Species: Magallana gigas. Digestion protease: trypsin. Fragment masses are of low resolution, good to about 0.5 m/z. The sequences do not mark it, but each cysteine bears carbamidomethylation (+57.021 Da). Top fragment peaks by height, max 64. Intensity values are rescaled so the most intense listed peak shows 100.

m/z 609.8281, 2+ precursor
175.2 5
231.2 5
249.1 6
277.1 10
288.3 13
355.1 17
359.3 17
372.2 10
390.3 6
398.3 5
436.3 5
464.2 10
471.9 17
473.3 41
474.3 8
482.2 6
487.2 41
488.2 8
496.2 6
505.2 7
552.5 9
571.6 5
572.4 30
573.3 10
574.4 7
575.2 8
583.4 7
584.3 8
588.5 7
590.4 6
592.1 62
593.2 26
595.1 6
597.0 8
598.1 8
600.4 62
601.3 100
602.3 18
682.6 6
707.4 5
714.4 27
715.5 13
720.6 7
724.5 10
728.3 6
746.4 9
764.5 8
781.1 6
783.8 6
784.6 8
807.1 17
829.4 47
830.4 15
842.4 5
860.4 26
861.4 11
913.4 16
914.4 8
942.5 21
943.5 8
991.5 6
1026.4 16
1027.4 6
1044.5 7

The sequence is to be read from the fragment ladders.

The precursor ion at m/z 609.8281 carries charge 2+, so its neutral mass is 1217.642 Da.

The y ions, taken from the C-terminus, build up from water plus a proton (19.018):
y1 175.2: +156.2 = R
y2 288.3: +113.1 = L/I
y3 359.3: +71.0 = A
y4 473.3: +114.0 = N
y5 601.3: +128.0 = K/Q
y6 714.4: +113.1 = L/I
y7 829.4: +115.0 = D
y8 942.5: +113.1 = L/I
Difference between MH+ and the last y ion: 276.1 = a gap (could be E + F, or E + M(+15.99), or L/I + Y, in either order)

b ions: N-terminus first, starting mass one proton (1.007):
b2 277.1: +276.1 = a gap (could be E + F, or E + M(+15.99), or L/I + Y, in either order)
b3 390.3: +113.2 = L/I
b4 505.2: +114.9 = D
b6 746.4: +241.2 = a gap (could be K/Q + L/I, in either order)
b7 860.4: +114.0 = N
b9 1044.5: +184.1 = a gap (could be A + L/I, or P + S, in either order)
(MH+ - H2O) less the final b ion: 156.1 = R

What the steps support is {276.1}LDL(K/Q)NALR; they leave the rest open. L stands for leucine or isoleucine, which have the same mass.

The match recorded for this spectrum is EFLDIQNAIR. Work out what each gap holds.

The gap of 276.1 is EF, calculated 276.111.
The peptide's calculated mass is 1217.640 Da.

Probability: 0.99
Identified fragments:
175.2,y(1)
288.3,y(2)
359.3,y(3)
473.3,y(4)
601.3,y(5)
714.4,y(6)
829.4,y(7)
942.5,y(8)
471.9,y(8)(2+)
277.1,b(2)
390.3,b(3)
505.2,b(4)
746.4,b(6)
860.4,b(7)
1044.5,b(9)
583.4,y(5)-H2O
584.3,y(5)-NH3
372.2,b(3)-H2O
487.2,b(4)-H2O
728.3,b(6)-H2O
842.4,b(7)-H2O
913.4,b(8)-H2O
249.1,a(2)
474.3,y(4) iso1
488.2,b(4)-H2O iso1
602.3,y(5) iso1
715.5,y(6) iso1
830.4,y(7) iso1
861.4,b(7) iso1
914.4,b(8)-H2O iso1
943.5,y(8) iso1